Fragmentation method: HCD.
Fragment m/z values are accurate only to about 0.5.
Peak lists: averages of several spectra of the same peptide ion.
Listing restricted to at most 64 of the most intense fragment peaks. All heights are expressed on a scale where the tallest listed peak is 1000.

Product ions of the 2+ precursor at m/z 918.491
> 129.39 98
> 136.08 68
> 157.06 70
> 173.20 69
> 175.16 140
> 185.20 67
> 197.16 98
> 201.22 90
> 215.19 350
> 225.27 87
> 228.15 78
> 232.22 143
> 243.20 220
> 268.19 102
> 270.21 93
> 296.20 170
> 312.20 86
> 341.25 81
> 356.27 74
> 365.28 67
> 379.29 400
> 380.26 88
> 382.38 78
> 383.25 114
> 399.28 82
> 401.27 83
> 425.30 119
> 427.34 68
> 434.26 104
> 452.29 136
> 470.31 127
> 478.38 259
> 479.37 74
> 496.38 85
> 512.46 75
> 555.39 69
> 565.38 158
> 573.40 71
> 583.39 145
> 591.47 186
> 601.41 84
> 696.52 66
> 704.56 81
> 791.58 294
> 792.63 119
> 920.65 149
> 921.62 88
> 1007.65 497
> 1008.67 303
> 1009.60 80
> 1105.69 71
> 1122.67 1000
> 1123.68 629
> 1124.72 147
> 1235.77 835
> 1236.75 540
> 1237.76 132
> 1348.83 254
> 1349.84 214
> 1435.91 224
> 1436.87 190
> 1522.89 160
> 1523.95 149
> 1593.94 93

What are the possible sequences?
ELASSLIDSESLLVFGR
Match confidence: 99%

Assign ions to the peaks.
175.16 y1 | 232.22 y2 | 379.29 y3 | 478.38 y4 | 591.47 y5 | 704.56 y6 | 791.58 y7 | 920.65 y8 | 1007.65 y9 | 1122.67 y10 | 1235.77 y11 | 1348.83 y12 | 1435.91 y13 | 1522.89 y14 | 1593.94 y15 | 243.20 b2 | 401.27 b4 | 601.41 b6 | 157.06 y1-H2O | 1105.69 y10-NH3 | 225.27 b2-H2O | 296.20 b3-H2O | 383.25 b4-H2O | 470.31 b5-H2O | 583.39 b6-H2O | 696.52 b7-H2O | 215.19 a2 | 380.26 y3 isotope | 479.37 y4 isotope | 792.63 y7 isotope | 921.62 y8 isotope | 1008.67 y9 isotope | 1123.68 y10 isotope | 1236.75 y11 isotope | 1349.84 y12 isotope | 1436.87 y13 isotope | 1523.95 y14 isotope

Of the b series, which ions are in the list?
b2, b4 and b6.